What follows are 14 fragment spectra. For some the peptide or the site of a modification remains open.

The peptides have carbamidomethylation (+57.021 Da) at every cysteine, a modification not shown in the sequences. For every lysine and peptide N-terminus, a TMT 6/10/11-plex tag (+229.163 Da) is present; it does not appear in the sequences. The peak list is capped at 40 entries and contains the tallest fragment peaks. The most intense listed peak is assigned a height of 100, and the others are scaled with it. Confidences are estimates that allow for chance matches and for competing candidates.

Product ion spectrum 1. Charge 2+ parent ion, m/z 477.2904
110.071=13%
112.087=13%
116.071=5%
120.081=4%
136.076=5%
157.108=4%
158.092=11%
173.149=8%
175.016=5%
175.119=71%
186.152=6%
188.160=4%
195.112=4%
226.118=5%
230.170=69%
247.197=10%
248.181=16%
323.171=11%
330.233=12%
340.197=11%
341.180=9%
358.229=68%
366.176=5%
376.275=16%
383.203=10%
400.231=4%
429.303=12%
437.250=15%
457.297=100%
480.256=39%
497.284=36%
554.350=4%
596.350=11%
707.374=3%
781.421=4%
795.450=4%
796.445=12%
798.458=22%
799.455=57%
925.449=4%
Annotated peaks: 175.119 y1 +R | 400.231 y4 +PGA | 497.284 y5 +P | 596.350 y6 +V | 358.229 b2 +AG | 457.297 b3 +V | 554.350 b4 +P | 157.108 y1-H2O | 158.092 y1-NH3 | 383.203 y4-NH3 | 480.256 y5-NH3 | 330.233 a2 | 429.303 a3 | 195.112 int(PP) | 226.118 int(PGA) | 323.171 int(PPGA) | 112.087 immonium R-NH3 | 230.170 cleaved tag
Best candidate: AGVPPGAR
How sure: medium

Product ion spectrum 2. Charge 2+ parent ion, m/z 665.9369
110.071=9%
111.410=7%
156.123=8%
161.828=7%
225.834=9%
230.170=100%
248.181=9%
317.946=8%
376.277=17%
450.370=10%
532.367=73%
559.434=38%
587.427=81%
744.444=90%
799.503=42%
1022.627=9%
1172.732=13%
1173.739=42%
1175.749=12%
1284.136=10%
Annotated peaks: nothing assigned
Best candidate: no reliable match

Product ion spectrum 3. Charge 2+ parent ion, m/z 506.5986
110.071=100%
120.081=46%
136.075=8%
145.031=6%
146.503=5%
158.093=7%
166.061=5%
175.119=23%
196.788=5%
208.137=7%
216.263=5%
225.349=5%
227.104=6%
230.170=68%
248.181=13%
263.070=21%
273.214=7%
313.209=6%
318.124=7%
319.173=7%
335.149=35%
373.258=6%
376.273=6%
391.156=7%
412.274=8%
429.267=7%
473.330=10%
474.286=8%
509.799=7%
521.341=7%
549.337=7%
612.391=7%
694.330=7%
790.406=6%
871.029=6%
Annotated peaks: nothing assigned
Best candidate: unassigned

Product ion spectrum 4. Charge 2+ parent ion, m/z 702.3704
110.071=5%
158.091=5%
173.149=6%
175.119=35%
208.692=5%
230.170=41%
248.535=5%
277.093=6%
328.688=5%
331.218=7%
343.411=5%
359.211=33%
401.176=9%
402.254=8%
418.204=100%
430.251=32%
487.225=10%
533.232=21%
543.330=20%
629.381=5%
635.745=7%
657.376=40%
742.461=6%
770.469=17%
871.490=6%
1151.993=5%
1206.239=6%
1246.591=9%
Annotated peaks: nothing assigned
Best candidate: no confident match

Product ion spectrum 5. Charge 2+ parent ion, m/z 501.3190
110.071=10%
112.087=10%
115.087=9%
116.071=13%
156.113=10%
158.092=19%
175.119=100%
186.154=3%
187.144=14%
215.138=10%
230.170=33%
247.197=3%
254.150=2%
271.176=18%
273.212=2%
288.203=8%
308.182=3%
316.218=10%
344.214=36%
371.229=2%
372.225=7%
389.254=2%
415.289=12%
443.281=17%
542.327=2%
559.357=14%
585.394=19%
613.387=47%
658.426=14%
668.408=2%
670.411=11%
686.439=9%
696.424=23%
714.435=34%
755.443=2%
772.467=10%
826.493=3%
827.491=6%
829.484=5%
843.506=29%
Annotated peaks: 175.119 y1 +R | 288.203 y2 +L | 389.254 y3 +T | 559.357 y5 +GL | 658.426 y6 +V | 344.214 b1 +N | 443.281 b2 +V | 613.387 b4 +GL | 714.435 b5 +T | 158.092 y1-NH3 | 271.176 y2-NH3 | 372.225 y3-NH3 | 542.327 y5-NH3 | 696.424 b5-H2O | 316.218 a1 | 415.289 a2 | 585.394 a4 | 686.439 a5 | 187.144 int(LT-CO) | 215.138 int(LT) | 371.229 int(VGLT) | 112.087 immonium R-NH3 | 230.170 cleaved tag
Best candidate: NVGLTLR
How sure: low

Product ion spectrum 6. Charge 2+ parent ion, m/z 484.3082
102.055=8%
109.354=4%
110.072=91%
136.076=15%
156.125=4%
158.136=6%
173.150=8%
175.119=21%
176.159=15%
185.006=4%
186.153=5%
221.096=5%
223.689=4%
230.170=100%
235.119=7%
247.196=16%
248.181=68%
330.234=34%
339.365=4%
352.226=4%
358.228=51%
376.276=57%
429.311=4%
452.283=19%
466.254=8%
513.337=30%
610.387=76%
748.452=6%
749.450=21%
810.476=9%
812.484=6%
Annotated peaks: nothing assigned
Best candidate: no confident match

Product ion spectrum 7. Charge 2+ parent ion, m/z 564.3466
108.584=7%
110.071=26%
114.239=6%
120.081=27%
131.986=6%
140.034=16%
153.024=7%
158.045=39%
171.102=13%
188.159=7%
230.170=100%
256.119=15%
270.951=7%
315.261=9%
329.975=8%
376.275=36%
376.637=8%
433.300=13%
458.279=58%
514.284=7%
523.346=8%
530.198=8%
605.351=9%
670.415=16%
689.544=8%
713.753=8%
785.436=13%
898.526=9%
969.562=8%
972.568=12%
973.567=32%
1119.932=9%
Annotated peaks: nothing assigned
Best candidate: unassigned

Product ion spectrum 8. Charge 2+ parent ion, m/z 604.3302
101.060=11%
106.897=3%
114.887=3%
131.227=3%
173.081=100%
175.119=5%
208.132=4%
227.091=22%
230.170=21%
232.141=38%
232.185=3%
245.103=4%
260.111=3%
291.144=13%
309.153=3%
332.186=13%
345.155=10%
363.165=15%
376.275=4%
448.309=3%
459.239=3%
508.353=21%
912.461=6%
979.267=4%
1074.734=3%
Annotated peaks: nothing assigned
Best candidate: not identified

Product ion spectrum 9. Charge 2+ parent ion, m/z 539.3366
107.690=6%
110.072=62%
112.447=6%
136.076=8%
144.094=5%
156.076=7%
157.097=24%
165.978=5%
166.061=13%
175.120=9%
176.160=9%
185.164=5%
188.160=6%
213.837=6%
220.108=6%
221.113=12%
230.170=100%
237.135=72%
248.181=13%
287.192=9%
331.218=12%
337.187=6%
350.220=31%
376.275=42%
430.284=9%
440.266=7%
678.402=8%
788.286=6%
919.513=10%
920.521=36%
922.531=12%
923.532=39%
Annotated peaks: nothing assigned
Best candidate: unassigned

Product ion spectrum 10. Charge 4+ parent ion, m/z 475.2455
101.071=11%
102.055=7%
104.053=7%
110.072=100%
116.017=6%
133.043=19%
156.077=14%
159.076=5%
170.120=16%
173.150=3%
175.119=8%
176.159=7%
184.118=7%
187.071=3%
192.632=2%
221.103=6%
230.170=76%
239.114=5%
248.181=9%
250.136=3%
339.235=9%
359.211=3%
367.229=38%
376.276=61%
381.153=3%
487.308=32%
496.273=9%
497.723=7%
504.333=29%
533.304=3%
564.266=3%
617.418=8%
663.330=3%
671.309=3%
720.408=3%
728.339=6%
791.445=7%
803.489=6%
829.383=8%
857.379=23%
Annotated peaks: 376.276 y1 +K | 504.333 y2 +Q | 617.418 y3 +L | 803.489 y5 +GE | 367.229 b1 +H | 184.118 b1²⁺ | 671.309 b4 +CSG | 728.339 b5 +G | 857.379 b6 +E | 497.723 b7²⁺ +H | 487.308 y2-NH3 | 339.235 a1 | 829.383 a6 | 159.076 int(TG) | 187.071 int(GE) | 221.103 int(HT-H2O) | 239.114 int(HT) | 381.153 int(GGEH) | 101.071 immonium Q | 102.055 immonium E | 110.072 immonium H | 133.043 immonium C(cam) | 230.170 cleaved tag
Best candidate: HCSGGEHTGELQK
How sure: high
Formula: C73[13C]8H130N22[15N]2O26S | Monoisotopic mass: 1896.9518 Da

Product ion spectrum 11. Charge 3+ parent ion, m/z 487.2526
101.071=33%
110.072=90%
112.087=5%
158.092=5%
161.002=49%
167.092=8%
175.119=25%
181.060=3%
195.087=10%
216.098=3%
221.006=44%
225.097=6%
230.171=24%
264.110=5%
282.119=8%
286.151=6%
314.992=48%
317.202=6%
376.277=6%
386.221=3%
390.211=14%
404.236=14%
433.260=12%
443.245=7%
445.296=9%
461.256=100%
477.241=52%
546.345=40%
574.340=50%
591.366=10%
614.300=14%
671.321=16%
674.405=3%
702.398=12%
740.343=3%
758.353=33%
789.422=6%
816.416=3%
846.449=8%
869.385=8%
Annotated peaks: 175.119 y1 +R | 390.211 y3 +SQ | 477.241 y4 +S | 614.300 y5 +H | 671.321 y6 +G | 758.353 y7 +S | 317.202 b1 +S | 404.236 b2 +S | 461.256 b3 +G | 574.340 b4 +L | 702.398 b5 +Q | 789.422 b6 +S | 846.449 b7 +G | 158.092 y1-NH3 | 286.151 y2-NH3 | 740.343 y7-H2O | 869.385 y8-NH3 | 386.221 b2-H2O | 443.245 b3-H2O | 433.260 a3 | 546.345 a4 | 674.405 a5 | 167.092 int(GH-CO) | 195.087 int(GH) | 216.098 int(QS) | 225.097 int(HS) | 264.110 int(SGH-H2O) | 282.119 int(SGH) | 101.071 immonium Q | 110.072 immonium H | 112.087 immonium R-NH3 | 230.171 cleaved tag
Best candidate: SSGLQSGHSSQR
How sure: high
Formula: C55[13C]4H99N20[15N]O22 | Monoisotopic mass: 1458.7378 Da

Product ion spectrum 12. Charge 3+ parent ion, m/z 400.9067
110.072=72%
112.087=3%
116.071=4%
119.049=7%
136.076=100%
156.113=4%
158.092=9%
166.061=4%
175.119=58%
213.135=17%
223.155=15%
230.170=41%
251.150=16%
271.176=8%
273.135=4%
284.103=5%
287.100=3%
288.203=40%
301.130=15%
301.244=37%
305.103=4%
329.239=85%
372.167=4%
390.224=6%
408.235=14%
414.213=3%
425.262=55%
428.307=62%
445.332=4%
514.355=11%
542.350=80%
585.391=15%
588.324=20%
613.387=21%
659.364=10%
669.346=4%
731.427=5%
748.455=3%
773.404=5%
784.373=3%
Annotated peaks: 175.119 y1 +R | 288.203 y2 +L | 425.262 y3 +H | 213.135 y3²⁺ | 588.324 y4 +Y | 659.364 y5 +A | 773.404 y6 +N | 329.239 b1 +V | 428.307 b2 +V | 542.350 b3 +N | 613.387 b4 +A | 158.092 y1-NH3 | 271.176 y2-NH3 | 408.235 y3-NH3 | 301.244 a1 | 514.355 a3 | 585.391 a4 | 223.155 int(HL-CO) | 251.150 int(HL) | 273.135 int(YH-CO) | 301.130 int(YH) | 372.167 int(AYH) | 414.213 int(YHL) | 110.072 immonium H | 112.087 immonium R-NH3 | 136.076 immonium Y | 230.170 cleaved tag
Best candidate: VVNAYHLR
How sure: high
Formula: C52[13C]4H90N15[15N]O13 | Monoisotopic mass: 1199.6978 Da

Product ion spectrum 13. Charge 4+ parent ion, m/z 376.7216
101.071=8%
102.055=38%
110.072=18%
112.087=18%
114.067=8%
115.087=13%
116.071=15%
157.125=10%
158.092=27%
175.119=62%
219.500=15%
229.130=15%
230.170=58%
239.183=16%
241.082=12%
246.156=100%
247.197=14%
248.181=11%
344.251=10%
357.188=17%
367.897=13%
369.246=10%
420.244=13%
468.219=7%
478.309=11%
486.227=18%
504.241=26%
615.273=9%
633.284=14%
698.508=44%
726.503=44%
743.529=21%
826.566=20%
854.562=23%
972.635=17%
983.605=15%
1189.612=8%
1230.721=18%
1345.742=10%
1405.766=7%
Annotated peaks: 175.119 y1 +R | 246.156 y2 +A | 504.241 y4 +EE | 633.284 y5 +E | 743.529 b2 +RK | 420.244 b6³⁺ | 158.092 y1-NH3 | 229.130 y2-NH3 | 357.188 y3-H2O | 486.227 y4-H2O | 615.273 y5-H2O | 726.503 b2-NH3 | 854.562 b3-NH3 | 983.605 b4-NH3 | 101.071 immonium Q | 102.055 immonium E | 112.087 immonium R-NH3 | 230.170 cleaved tag
Best candidate: RKQEEEAR
How sure: high
Formula: C57[13C]8H112N18[15N]2O20 | Monoisotopic mass: 1502.8571 Da

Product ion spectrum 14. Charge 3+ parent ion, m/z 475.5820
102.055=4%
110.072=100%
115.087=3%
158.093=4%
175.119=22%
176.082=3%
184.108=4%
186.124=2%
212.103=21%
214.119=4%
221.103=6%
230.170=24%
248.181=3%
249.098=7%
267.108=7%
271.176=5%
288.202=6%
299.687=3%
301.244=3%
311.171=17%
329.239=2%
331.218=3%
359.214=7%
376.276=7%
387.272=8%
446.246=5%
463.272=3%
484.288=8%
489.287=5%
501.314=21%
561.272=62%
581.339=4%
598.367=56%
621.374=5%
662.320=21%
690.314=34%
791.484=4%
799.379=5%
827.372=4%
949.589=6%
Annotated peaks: 175.119 y1 +R | 288.202 y2 +I | 387.272 y3 +V | 501.314 y4 +N | 598.367 y5 +P | 299.687 y5²⁺ | 359.214 b1 +E | 446.246 b2 +S | 561.272 b3 +D | 690.314 b4 +E | 827.372 b5 +H | 158.093 y1-NH3 | 271.176 y2-NH3 | 484.288 y4-NH3 | 581.339 y5-NH3 | 331.218 a1 | 662.320 a4 | 799.379 a5 | 184.108 int(PN-CO) | 186.124 int(NV-CO) | 212.103 int(PN) | 214.119 int(NV) | 249.098 int(EH-H2O) | 267.108 int(EH) | 311.171 int(PNV) | 102.055 immonium E | 110.072 immonium H | 230.170 cleaved tag
Best candidate: ESDEHPNVIR
How sure: high
Formula: C57[13C]4H98N17[15N]O21 | Monoisotopic mass: 1423.7258 Da

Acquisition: Sample origin: Homo sapiens. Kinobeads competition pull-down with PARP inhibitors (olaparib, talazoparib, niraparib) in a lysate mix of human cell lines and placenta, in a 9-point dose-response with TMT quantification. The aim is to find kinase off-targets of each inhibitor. Protein digestion was performed with trypsin.